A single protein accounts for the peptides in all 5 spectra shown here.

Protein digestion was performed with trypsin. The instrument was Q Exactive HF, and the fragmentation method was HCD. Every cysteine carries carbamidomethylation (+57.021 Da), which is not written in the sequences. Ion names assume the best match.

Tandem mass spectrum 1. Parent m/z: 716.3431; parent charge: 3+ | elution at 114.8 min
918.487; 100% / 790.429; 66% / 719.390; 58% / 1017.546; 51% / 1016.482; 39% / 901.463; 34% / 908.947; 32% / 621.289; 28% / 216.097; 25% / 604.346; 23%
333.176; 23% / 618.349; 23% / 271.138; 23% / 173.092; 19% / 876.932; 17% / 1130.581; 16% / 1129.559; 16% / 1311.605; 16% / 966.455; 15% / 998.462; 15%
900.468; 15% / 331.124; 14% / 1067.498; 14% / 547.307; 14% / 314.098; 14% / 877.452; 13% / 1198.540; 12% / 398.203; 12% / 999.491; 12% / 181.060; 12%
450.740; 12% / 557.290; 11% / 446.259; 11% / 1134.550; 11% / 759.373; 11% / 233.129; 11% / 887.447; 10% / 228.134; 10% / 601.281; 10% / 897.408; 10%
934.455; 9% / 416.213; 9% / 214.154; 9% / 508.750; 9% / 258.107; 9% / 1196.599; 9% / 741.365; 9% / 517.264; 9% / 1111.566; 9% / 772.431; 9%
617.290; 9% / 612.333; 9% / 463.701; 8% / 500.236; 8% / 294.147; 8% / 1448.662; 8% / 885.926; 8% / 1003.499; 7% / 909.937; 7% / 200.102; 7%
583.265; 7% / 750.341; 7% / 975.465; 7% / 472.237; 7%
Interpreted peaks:
y16++: 908.947
y5: 621.289
b2: 216.097
y17++: 966.455
b3: 331.124
y9: 1067.498
b3-NH3: 314.098
y10: 1198.540
y5-CH4SO: 557.290
y10-CH4SO: 1134.550
y7: 897.408
b12-NH3++: 617.290
y2: 294.147
y12: 1448.662
y9-CH4SO: 1003.499
y6: 750.341
Proposed peptide: SQDPAVTHLMGLFEPTEM(+15.99)K
Conf.: confident

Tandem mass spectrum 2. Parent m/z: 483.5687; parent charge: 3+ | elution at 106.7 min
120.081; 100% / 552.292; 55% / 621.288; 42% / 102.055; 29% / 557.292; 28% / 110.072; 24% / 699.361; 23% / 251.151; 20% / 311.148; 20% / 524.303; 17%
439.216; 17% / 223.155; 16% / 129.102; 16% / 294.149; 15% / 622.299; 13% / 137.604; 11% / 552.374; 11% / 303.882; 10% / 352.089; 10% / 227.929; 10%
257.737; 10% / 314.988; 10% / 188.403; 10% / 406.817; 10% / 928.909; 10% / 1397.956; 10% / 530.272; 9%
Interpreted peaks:
Imm-F: 120.081
b5: 552.292
y5: 621.288
Imm-E: 102.055
y5-CH4SO: 557.292
Imm-H: 110.072
b6: 699.361
b2: 251.151
y5++: 311.148
a5: 524.303
b4: 439.216
a2: 223.155
y1-H2O: 129.102
y2: 294.149
Proposed peptide: HLMGLFEPTEM(+15.99)K
Conf.: confident

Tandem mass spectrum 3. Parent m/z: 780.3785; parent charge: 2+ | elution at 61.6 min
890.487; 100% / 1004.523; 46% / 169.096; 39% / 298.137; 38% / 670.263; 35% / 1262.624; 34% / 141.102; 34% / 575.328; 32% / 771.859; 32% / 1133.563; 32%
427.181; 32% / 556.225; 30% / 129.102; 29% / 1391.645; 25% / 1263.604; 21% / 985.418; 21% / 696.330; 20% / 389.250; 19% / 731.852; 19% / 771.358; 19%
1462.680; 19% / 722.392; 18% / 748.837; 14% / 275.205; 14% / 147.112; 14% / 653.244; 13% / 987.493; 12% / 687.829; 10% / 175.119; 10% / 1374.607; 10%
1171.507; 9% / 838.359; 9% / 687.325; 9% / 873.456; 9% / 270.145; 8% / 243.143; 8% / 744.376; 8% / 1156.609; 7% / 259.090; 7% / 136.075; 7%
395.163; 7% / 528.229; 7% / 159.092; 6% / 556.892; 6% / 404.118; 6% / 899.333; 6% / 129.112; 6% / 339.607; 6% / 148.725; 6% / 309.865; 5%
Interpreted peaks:
y7: 890.487
y8: 1004.523
b2: 169.096
b3: 298.137
b6: 670.263
y10: 1262.624
a2: 141.102
y4: 575.328
parent-NH3++: 771.859
y9: 1133.563
b4: 427.181
b5: 556.225
y1-H2O: 129.102
y11: 1391.645
b9: 985.418
y11++: 696.330
y3: 389.250
y12++: 731.852
parent-H2O++: 771.358
y12: 1462.680
y5: 722.392
y2: 275.205
y1: 147.112
b6-NH3: 653.244
y8-NH3: 987.493
y11-NH3++: 687.829
y11-NH3: 1374.607
b10: 1171.507
b8: 838.359
y11-H2O++: 687.325
y7-NH3: 873.456
a3: 270.145
internal-NK: 243.143
internal-PAFWNK: 744.376
internal-EE: 259.090
a5: 528.229
Imm-W: 159.092
Proposed peptide: PAEEENPAFWNKK
Conf.: confident

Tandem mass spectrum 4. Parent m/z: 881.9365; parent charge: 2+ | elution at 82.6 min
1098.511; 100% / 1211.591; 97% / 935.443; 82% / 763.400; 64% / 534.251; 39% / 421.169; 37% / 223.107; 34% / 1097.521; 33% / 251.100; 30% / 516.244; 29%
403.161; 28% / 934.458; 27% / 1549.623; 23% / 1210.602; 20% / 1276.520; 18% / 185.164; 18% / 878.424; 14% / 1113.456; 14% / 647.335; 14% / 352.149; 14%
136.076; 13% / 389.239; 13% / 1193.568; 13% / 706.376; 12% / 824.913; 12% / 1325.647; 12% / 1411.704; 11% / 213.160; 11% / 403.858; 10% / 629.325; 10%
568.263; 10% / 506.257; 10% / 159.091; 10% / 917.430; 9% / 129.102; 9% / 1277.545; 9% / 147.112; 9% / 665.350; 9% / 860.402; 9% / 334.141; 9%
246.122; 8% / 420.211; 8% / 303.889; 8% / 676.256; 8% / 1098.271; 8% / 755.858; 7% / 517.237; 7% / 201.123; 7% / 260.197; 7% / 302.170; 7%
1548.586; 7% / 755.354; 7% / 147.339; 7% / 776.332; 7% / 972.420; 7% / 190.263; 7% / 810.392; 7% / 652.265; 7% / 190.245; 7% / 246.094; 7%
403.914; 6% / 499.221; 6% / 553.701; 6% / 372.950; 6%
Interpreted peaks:
y10: 1098.511
y11: 1211.591
y9: 935.443
y7: 763.400
b5-H2O: 534.251
b4-H2O: 421.169
a2: 223.107
b2: 251.100
y8: 878.424
b6-H2O: 647.335
b3: 352.149
Imm-Y: 136.076
y3: 389.239
y6: 706.376
y13: 1411.704
y9-H2O: 917.430
y1-H2O: 129.102
y1: 147.112
b6: 665.350
b3-H2O: 334.141
internal-SI: 201.123
y2: 260.197
internal-TSI: 302.170
b7-H2O: 810.392
Proposed peptide: SYTSILYGN(+0.98)GPGYELK
Conf.: fairly confident

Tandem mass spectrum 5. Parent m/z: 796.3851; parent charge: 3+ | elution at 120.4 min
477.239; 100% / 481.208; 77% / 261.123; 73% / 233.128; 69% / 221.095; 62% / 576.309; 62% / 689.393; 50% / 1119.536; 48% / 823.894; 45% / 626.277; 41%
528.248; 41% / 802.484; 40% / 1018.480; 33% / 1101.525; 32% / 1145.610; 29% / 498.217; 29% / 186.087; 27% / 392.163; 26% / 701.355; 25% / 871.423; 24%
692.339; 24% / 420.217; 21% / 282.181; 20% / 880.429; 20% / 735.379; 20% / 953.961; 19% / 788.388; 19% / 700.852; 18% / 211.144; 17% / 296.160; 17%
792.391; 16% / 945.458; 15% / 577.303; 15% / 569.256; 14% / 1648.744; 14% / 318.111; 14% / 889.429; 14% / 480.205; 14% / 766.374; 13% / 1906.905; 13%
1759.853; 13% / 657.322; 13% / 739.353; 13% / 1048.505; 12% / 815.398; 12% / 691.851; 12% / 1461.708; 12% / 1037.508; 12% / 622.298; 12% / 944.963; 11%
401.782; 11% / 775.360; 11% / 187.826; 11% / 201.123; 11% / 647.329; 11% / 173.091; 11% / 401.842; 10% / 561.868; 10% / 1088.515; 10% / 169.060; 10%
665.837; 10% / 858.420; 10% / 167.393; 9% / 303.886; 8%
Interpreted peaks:
y4: 481.208
y2: 221.095
b11: 1119.536
b16++: 823.894
internal-PLAMD: 528.248
b10: 1018.480
y20++: 1101.525
b2: 186.087
internal-PYM: 392.163
b14++ iso1: 701.355
b17-H2O++: 871.423
b14-NH3++: 692.339
internal-PLA: 282.181
b17++: 880.429
b7: 735.379
b18++: 953.961
b14++: 700.852
b8: 792.391
b18-NH3++: 945.458
internal-AMD: 318.111
b9: 889.429
b15++: 766.374
b18: 1906.905
b17: 1759.853
b16-NH3++: 815.398
b14-H2O++: 691.851
b6: 622.298
b18-H2O++: 944.963
b8-NH3: 775.360
b2-NH3: 169.060
Proposed peptide: GQLEGHLGPETPLAMDLFPYMA
Conf.: confident

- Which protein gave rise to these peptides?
  Alkaline phosphatase (Alpi, F8VPQ6, Mus musculus).

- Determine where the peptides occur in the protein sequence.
  PAEEENPAFWNKK (23-35), GQLEGHLGPETPLAMDLFPYMA (77-98), SQDPAVTHLMGLFEPTEMK (277-295), HLMGLFEPTEMK (284-295), SYTSILYGNGPGYELK (407-422).

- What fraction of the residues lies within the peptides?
  Sequence coverage is 13% (70 of 554 residues).